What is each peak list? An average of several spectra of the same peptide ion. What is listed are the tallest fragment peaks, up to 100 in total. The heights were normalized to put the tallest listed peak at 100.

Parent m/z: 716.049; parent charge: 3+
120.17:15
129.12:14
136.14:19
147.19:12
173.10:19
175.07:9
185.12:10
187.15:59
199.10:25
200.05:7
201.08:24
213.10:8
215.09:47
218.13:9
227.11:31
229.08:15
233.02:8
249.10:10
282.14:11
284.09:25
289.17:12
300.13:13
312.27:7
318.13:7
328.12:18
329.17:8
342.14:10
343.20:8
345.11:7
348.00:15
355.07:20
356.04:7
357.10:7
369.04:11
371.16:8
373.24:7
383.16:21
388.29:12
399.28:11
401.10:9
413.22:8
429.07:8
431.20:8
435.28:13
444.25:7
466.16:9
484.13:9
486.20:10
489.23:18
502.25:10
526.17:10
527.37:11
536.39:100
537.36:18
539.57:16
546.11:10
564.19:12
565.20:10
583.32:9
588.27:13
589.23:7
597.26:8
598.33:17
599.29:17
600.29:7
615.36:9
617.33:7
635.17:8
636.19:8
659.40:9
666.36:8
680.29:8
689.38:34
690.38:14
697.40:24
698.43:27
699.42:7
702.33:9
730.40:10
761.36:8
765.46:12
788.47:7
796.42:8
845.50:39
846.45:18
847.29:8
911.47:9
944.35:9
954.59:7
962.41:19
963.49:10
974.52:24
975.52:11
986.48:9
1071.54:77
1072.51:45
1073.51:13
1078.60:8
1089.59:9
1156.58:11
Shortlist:
1. TILASETMDIPEGVTVTVAAK: 99%
PTMs: none
Calculated mass: 2145.1239 Da
Intensity explained: 45%
Cleavages seen: 17 of 20
Residues the ladder does not order: T1-I2, T7-D9
Annotation:
  536.39 y11++
  1071.54 y11
  187.15 a2
  215.09 b2
  1072.51 y11 isotope
  845.50 y9
  689.38 y7
  201.08 y2-NH3
  974.52 y10
  962.41 b9
  846.45 y9 isotope
  328.12 b3
  489.23 y5
  690.38 y7 isotope
  588.27 y6
  147.19 y1
  289.17 y3
  388.29 y4
  975.52 y10 isotope
  399.28 b4
  963.49 b9 isotope
  486.20 b5
  218.13 y2
  615.36 b6
  597.26 b6-H2O
  680.29 b13++
  788.47 y8
  345.11 y7++

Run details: The biological source of the sample is Zea mays. Fragmentation used: HCD. Fragment tolerance: 0.5 m/z.